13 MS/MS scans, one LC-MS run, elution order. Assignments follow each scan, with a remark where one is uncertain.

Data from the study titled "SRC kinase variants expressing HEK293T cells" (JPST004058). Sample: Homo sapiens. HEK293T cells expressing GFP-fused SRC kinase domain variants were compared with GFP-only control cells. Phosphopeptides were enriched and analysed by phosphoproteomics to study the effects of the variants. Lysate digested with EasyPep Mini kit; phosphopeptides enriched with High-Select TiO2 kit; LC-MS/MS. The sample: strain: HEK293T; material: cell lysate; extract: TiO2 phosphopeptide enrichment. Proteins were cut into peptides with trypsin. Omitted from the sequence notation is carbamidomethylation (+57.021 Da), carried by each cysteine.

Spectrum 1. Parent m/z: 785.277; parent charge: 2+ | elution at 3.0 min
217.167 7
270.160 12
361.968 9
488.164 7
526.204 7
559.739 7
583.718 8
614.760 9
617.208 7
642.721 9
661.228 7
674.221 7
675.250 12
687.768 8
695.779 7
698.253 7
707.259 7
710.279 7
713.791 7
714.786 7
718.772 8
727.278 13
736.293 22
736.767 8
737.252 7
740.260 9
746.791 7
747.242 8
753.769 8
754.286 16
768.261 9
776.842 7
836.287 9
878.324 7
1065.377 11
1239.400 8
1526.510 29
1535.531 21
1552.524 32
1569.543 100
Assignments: -
Leading candidate: no reliable match

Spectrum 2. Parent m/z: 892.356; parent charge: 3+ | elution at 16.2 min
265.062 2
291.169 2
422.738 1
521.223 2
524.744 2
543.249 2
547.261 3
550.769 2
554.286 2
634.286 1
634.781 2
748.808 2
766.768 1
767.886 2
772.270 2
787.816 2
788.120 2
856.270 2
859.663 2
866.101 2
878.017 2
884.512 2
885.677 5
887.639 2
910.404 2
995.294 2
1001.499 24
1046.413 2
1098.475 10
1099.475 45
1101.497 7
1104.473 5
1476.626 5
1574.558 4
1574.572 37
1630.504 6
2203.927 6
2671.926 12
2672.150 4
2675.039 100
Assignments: -
Leading candidate: no reliable match

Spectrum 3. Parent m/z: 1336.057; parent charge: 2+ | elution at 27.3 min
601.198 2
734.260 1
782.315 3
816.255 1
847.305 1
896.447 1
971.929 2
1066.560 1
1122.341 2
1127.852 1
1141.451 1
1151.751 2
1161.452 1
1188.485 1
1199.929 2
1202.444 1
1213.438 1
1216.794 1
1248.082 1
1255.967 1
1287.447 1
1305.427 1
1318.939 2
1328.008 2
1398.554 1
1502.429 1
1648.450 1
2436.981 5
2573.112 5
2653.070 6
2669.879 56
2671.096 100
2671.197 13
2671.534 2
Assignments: -
Leading candidate: no reliable match

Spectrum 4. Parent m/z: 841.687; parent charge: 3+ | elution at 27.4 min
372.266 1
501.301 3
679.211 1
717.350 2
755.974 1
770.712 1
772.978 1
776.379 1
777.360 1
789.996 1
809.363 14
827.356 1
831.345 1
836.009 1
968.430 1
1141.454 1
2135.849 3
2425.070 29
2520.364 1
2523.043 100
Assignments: -
Leading candidate: none found

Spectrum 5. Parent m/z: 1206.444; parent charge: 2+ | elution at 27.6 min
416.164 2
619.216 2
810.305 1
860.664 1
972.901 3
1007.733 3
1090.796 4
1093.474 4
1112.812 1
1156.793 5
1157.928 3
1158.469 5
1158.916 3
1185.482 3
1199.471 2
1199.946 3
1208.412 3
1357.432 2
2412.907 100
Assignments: -
Leading candidate: no peptide assigned

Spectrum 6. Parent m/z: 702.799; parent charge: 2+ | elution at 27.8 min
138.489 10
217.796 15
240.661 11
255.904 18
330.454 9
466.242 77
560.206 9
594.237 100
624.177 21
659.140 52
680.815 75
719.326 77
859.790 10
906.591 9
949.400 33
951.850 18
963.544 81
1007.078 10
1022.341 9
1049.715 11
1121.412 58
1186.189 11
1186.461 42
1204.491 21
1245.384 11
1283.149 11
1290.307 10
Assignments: -
Leading candidate: no peptide assigned

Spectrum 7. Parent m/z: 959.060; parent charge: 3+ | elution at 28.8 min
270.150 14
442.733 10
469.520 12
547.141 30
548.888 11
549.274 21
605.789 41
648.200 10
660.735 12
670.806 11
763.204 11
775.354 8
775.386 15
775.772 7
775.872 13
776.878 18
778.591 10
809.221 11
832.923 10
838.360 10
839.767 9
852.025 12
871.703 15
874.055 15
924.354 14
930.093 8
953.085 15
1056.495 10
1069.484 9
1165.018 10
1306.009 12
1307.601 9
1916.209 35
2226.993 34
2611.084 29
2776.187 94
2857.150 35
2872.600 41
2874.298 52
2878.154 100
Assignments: -
Leading candidate: none found

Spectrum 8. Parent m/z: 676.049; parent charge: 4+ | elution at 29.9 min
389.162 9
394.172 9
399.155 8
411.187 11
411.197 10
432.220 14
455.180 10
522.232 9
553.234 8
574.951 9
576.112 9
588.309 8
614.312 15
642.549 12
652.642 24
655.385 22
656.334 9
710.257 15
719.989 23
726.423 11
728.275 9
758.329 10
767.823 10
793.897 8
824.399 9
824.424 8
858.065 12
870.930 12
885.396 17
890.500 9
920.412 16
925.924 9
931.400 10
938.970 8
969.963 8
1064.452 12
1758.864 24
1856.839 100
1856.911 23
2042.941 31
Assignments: 411.19 b4-H2O, 411.20 internal SSVH, 652.64 y18^3+, 655.39 y6-H3PO4, 656.33 y12-H3PO4^2+, 719.99 y20^3+, 726.42 y7-H3PO4, 728.28 b7-H2O, 758.33 y21^3+, 824.40 y7, 858.07 y24^3+, 885.40 y16^2+, 920.41 y17-NH3^2+, 925.92 b19-H3PO4^2+, 1758.86 y17-H3PO4, 1856.84 y17, 2042.94 y19
Leading candidate: EDALDDSVSSSSVHAS[+79.9663]PLASS[+79.9663]PVRK
ID confidence: moderate
Also possible: EDALDDSVSSSSVHAS[+79.9663]PLAS[+79.9663]SPVRK - very weak

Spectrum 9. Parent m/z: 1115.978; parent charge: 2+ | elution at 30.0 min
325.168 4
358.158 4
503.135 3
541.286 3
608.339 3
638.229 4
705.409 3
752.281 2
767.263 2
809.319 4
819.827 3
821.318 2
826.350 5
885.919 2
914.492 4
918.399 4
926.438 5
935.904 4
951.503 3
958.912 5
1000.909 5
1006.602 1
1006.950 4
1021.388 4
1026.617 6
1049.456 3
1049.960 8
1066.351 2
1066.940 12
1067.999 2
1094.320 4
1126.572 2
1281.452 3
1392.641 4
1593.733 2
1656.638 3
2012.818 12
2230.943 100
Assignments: 638.23 y5, 752.28 y6, 951.50 b9, 1049.46 b18^2+, 1049.96 b18^2+ isotope, 1392.64 b12, 1593.73 b14, 2012.82 y17, 2230.94 precursor
Leading candidate: FAPPVDRPAPTY[+79.9663]SNM[+15.9949]EEVD
ID confidence: moderate
Also possible: FAPPVDRPAPT[+79.9663]YSNM[+15.9949]EEVD - very weak

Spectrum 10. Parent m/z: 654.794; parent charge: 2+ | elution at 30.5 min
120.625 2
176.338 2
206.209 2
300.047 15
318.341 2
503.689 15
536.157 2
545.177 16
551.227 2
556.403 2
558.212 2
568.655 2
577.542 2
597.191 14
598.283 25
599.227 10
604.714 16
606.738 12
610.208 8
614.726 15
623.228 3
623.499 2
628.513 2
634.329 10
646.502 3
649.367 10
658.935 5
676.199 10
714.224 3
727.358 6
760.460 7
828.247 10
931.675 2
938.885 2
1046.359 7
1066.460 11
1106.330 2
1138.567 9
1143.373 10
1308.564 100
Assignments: -
Leading candidate: no confident match

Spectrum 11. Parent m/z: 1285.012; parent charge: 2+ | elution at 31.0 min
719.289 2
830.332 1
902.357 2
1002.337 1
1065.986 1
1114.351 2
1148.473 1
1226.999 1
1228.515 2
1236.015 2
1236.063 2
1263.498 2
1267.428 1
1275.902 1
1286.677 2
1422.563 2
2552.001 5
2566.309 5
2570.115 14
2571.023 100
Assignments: 719.29 y5, 830.33 y6-H2O, 902.36 y7-NH3, 1148.47 y10, 1236.02 precursor-H3PO4^2+, 1263.50 y11
Leading candidate: TATCHSSSS[+79.9663]PPIDAASAEPY[+79.9663]GFR
ID confidence: very weak
Also possible: TATCHSSS[+79.9663]SPPIDAASAEPY[+79.9663]GFR - very weak; TATCHS[+79.9663]SSSPPIDAASAEPY[+79.9663]GFR - very weak; TATCHSS[+79.9663]SSPPIDAASAEPY[+79.9663]GFR - very weak

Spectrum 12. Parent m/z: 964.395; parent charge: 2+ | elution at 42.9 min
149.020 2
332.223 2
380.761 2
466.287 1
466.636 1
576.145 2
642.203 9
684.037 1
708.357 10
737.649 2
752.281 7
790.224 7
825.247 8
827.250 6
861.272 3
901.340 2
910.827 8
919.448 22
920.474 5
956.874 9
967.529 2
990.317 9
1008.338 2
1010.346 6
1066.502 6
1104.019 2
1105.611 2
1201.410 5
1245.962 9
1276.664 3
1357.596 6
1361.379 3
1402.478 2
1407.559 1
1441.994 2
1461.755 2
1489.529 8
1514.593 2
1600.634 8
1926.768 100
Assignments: -
Leading candidate: unassigned

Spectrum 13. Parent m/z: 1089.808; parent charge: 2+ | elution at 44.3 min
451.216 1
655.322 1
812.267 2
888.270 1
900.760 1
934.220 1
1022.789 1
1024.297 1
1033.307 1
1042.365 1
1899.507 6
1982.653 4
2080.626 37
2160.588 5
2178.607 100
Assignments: -
Leading candidate: none found